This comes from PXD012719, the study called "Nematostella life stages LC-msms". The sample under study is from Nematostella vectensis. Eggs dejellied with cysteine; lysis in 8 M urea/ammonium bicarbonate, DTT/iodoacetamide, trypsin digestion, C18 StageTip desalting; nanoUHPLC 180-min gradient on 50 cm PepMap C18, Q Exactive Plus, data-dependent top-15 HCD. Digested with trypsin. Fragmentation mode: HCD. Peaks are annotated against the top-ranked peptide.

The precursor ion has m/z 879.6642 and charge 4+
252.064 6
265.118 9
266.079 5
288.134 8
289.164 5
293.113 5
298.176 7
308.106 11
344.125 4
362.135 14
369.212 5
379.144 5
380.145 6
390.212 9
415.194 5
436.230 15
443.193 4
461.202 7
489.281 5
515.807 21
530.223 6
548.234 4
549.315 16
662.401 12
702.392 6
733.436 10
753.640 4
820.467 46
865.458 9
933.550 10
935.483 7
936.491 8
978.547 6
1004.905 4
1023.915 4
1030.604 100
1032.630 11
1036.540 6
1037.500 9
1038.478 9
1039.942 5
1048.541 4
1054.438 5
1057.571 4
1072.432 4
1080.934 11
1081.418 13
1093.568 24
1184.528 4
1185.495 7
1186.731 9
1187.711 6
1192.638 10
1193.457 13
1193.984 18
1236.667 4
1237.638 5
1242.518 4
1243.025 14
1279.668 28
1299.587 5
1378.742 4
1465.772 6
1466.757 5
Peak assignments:
y(3) +GGR: 289.164
y(4) +F: 436.230
y(5) +L: 549.315
y(6) +I: 662.401
y(7) +A: 733.436
y(8) +S: 820.467
y(9) +I: 933.550
y(10) +P: 1030.604
y(10)++: 515.807
b(2) +FC(cam): 308.106
b(3) +A: 379.144
b(17)++: 1081.418
b(18)+++ +P: 753.640
b(20)++ +AG: 1193.984
internal-PIS: 298.176
internal-PISA: 369.212
Proposed sequence: FC(cam)APSDHC(cam)PIM(ox)DK(ac)DWENPAGVPISAILFGGR (0.30)